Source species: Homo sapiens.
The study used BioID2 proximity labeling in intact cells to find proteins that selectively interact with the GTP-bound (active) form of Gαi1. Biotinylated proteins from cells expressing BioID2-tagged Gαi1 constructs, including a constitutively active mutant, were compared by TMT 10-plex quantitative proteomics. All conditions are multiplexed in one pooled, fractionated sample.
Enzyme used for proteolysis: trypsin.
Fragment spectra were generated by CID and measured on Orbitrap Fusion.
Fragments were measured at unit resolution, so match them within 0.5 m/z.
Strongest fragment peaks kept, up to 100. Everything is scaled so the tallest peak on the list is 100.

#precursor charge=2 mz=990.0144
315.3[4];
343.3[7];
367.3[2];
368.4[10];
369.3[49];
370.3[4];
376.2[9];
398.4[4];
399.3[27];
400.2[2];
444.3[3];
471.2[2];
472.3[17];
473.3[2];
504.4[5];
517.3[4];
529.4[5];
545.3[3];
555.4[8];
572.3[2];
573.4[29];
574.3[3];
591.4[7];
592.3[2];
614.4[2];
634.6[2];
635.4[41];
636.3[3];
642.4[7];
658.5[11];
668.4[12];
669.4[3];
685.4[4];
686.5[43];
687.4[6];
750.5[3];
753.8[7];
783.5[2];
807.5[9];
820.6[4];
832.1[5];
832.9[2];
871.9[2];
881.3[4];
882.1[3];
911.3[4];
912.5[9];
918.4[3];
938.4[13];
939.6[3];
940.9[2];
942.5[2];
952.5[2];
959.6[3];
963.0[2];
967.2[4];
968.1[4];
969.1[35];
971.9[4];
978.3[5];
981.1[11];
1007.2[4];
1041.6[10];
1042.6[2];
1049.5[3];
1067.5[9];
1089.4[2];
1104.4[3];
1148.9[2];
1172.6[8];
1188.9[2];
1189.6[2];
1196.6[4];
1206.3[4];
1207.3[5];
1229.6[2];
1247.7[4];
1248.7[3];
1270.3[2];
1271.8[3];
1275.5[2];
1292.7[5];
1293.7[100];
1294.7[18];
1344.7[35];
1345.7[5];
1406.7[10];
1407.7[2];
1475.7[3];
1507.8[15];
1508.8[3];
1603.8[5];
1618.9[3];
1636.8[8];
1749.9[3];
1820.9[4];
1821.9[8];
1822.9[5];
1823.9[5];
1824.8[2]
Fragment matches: {"y9": 1293.7, "b4": 686.5, "y3": 635.4, "b10": 1344.7, "b3": 573.4, "y9 iso1": 1294.7, "b2": 472.3, "y11": 1507.8, "y6": 938.4, "b4-H2O": 668.4, "a4": 658.5, "precursor-H2O++": 981.1, "y10": 1406.7, "b7": 1041.6, "b6": 912.5, "y1": 376.2, "y5": 807.5, "y7": 1067.5, "y12": 1636.8, "b8": 1172.6, "b3-H2O": 555.4, "b1": 343.3, "b4 iso1": 687.4, "b12": 1603.8, "y2": 504.4, "b10 iso1": 1345.7, "y8": 1196.6, "a1": 315.3, "a3": 545.3, "y4": 750.5, "b11": 1475.7, "b3 iso1": 574.3, "y12-H2O": 1618.9, "a2": 444.3, "y7-H2O": 1049.5, "y3 iso1": 636.3, "y11 iso1": 1508.8, "b2 iso1": 473.3, "b9": 1229.6, "y9-H2O": 1275.5, "b5": 783.5, "y10 iso1": 1407.7, "b7 iso1": 1042.6}
Candidate sequences:
* [+229.1629]-LETLPEEMGDMQK[+229.1629] (confidence 0.99)
Mods: a TMT 6/10/11-plex tag on the N-terminus and a TMT 6/10/11-plex tag on K13 | Molecular formula: C79[13C]8H145N17[15N]2O28S2 | Share of listed intensity explained: 62% | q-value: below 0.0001 | Order not shown by the fragments: none